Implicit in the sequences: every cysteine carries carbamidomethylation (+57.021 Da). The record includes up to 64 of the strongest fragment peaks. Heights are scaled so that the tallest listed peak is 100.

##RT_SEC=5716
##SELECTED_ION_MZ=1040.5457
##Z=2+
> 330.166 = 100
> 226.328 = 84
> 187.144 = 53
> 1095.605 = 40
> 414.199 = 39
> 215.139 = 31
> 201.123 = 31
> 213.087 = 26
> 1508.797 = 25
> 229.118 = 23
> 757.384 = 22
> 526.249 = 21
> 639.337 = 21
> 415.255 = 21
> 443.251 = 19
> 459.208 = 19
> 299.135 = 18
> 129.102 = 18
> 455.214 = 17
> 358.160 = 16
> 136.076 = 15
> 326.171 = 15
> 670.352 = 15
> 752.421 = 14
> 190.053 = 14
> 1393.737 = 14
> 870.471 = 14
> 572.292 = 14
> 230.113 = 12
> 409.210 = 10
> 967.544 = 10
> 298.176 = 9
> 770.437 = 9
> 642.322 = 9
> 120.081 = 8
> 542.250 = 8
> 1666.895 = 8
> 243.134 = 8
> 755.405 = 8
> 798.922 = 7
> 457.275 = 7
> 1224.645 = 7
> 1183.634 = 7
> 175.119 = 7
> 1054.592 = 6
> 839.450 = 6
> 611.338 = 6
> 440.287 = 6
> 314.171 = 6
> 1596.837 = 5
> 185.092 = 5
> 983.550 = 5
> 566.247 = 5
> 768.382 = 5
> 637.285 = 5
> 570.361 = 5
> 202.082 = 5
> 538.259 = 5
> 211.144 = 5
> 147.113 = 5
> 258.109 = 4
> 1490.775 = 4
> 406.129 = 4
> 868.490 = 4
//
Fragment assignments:
m/z 330.166: b3
m/z 187.144: a2
m/z 414.199: y4
m/z 215.139: b2
m/z 201.123: internal LS
m/z 213.087: y2-NH3
m/z 1508.797: y14
m/z 229.118: internal ID
m/z 757.384: y7
m/z 526.249: internal PDIEA
m/z 639.337: internal PDIEAL
m/z 415.255: a4
m/z 443.251: b4
m/z 299.135: y3-H2O
m/z 455.214: internal DIEP
m/z 358.160: internal DIE
m/z 326.171: internal PDI
m/z 670.352: y6
m/z 1393.737: y13-H2O
m/z 870.471: y8
m/z 572.292: b5
m/z 230.113: y2
m/z 1666.895: b15
m/z 243.134: internal IE
m/z 457.275: internal LSKQ
m/z 1183.634: y11
m/z 1054.592: y10
m/z 314.171: internal IEA
m/z 185.092: internal PS
m/z 983.550: y9
m/z 202.082: internal SN
m/z 1490.775: y14-H2O
Potential peptides:
* TIDIEPDIEALLSKQPSNP 0.99
Chemical formula: C91H150N22O33; Theoretical neutral mass: 2079.0736 Da; Backbone bonds with an ion: 12 of 18; Source protein: Glutathione peroxidase 1 (Gpx1, P04041); Precursor neutral mass: 2079.077 Da; Residues whose order the peaks leave open: T1-I2, P6-I8, K14-Q15, P16-S17, N18-P19

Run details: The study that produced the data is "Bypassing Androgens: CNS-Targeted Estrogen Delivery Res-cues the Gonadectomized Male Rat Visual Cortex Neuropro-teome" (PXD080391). The sample derives from Rattus norvegicus. The study asks how androgen deprivation by orchiectomy changes the visual cortex proteome of male Brown Norway rats. It also tests whether brain-targeted estradiol delivery from DHED prodrug eye drops reverses these changes. The discovery comparison is intact (naive) versus orchiectomized rats, n=5 each; a second set compares orchiectomized rats given DHED or vehicle eye drops for 21 days. Experimental condition: strain: Brown Norway; material: visual cortex; treatment: orchiectomy. Proteins were digested with trypsin. Measured on Orbitrap Exploris 480.